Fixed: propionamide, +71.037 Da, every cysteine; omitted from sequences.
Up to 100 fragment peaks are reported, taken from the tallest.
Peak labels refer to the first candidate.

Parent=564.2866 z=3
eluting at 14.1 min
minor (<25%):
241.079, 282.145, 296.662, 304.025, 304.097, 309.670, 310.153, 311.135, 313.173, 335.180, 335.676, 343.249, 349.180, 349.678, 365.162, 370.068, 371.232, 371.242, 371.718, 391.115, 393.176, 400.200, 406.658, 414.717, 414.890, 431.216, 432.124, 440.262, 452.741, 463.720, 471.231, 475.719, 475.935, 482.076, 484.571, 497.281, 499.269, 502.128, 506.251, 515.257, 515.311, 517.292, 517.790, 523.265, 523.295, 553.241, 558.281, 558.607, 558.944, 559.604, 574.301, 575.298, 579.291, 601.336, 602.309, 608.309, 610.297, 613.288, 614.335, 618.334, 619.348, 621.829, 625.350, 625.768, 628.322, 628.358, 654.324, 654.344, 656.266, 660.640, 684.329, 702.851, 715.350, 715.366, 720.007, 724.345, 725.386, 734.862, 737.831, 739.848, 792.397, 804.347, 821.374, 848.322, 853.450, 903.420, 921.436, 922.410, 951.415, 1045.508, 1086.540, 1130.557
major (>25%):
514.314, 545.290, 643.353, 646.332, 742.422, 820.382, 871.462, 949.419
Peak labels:
- 514.314: y4
- 643.353: y5
- 742.422: y6
- 371.718: y6++
- 871.462: y7
- 1045.508: y8
- 523.265: y8++
- 371.242: b3
- 545.290: b4
- 646.332: b5
- 820.382: b6
- 949.419: b7
- 724.345: b11++
- 497.281: y4-NH3
- 625.350: y5-H2O
- 313.173: y5-H2O++
- 725.386: y6-NH3
- 853.450: y7-H2O
- 628.322: b5-H2O
- 715.350: b11-H2O++
- 343.249: a3
- 517.292: a4
- 921.436: a7
- 558.281: precursor-H2O+++
- 558.607: precursor-NH3+++
- 304.097: CE internal
- 558.944: precursor-NH3+++ 13C
Best hit: RITCTCEVENRPK (prob. 99%)
Modifications: only the fixed ones; Formula: C68H119N23O23S2; Theoretical neutral mass: 1689.8291 Da; Intensity explained: 58%; Taxon: Homo sapiens

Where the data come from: Species of origin: Homo sapiens. Digest: trypsin. Mass spectrometer: timsTOF Pro.